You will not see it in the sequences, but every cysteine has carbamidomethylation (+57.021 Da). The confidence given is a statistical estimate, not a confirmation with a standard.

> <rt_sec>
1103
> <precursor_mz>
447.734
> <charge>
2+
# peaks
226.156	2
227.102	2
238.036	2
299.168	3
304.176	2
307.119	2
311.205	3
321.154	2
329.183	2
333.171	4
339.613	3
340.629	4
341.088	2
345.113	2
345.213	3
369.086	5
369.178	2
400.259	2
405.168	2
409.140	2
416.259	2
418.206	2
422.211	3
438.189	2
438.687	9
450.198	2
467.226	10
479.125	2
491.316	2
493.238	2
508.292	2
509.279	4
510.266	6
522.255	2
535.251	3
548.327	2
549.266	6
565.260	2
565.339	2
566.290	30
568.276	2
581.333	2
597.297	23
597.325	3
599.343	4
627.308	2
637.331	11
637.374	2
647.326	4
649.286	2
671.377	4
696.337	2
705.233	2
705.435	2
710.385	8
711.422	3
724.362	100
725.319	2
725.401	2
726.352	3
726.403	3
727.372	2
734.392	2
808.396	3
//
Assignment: AVSAVYER, 95%
Calculated monoisotopic mass: 893.4607 Da | Share of listed intensity explained: 47% | Backbone bonds with an ion: 4 of 7 | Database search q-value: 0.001 | From protein: Histidine--tRNA ligase (hisS, Q9A2P3) | Organism: Caulobacter vibrioides | Measured neutral mass: 893.453 Da
Interpreted peaks: 467.226 is y3, 566.290 is y4, 637.331 is y5, 724.362 is y6, 329.183 is b4, 450.198 is y3-17, 549.266 is y4-17

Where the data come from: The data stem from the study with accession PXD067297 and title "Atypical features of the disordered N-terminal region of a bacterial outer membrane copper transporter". Derived from Caulobacter vibrioides NA1000. Sample details: strain: NA1000; medium: PYE. The proteins were cleaved with trypsin. Mass spectrometer used: timsTOF Pro.